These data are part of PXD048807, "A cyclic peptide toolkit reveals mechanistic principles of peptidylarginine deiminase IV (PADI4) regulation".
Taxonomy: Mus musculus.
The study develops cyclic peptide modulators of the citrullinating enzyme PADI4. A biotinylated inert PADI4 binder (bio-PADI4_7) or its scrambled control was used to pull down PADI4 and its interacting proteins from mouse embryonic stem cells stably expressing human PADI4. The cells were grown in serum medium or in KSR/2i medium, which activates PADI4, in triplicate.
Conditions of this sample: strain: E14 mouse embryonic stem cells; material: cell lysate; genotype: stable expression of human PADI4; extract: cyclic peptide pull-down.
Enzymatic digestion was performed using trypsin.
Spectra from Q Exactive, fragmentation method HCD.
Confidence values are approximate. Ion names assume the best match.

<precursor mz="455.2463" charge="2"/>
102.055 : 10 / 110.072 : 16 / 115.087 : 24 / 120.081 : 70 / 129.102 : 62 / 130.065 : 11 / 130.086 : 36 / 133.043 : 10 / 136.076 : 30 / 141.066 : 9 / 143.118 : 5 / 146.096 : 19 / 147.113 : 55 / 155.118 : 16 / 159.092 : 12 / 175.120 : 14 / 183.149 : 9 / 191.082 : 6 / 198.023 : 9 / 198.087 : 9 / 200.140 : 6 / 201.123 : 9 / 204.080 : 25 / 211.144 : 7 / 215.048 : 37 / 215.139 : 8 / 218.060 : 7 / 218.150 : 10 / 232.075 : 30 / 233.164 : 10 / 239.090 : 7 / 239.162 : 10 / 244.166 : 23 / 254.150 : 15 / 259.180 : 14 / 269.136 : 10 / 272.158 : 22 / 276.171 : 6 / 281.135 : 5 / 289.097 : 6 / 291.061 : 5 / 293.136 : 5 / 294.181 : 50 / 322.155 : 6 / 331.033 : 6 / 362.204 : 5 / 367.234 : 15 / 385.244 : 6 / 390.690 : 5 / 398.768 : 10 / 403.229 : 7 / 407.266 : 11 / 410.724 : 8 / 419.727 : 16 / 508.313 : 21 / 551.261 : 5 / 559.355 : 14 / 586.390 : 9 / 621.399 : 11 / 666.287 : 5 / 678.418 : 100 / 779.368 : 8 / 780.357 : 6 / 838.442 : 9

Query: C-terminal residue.
Lysine, i.e. K.

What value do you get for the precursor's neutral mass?
The m/z less the proton mass (1.00728), all multiplied by 2, is 908.478 Da.

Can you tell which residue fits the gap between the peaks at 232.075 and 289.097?
Here the gap is 57.022, a match for glycine (G) with its residue mass of 57.021.

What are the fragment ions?
678.418 (y6), 120.081 (immonium F), 129.102 (y1-H2O), 147.113 (y1), 294.181 (y2), 130.086 (y1-NH3), 232.075 (b2), 204.080 (a2), 272.158 (internal-GLT), 508.313 (y4), 419.727 (y7++), 254.150 (internal-GLT-H2O), 621.399 (y5), 407.266 (y3), 133.043 (immonium C(cam)), 838.442 (y7), 215.139 (internal-LT), 410.724 (y7-H2O++), 218.060 (internal-C[Carbamidomethyl]G), 289.097 (b3), 276.171 (y2-H2O), 385.244 (internal-GLTL), 362.204 (internal-TLF)

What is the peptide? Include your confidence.
AC[Carbamidomethyl]GLTLFK [very strong, 99%]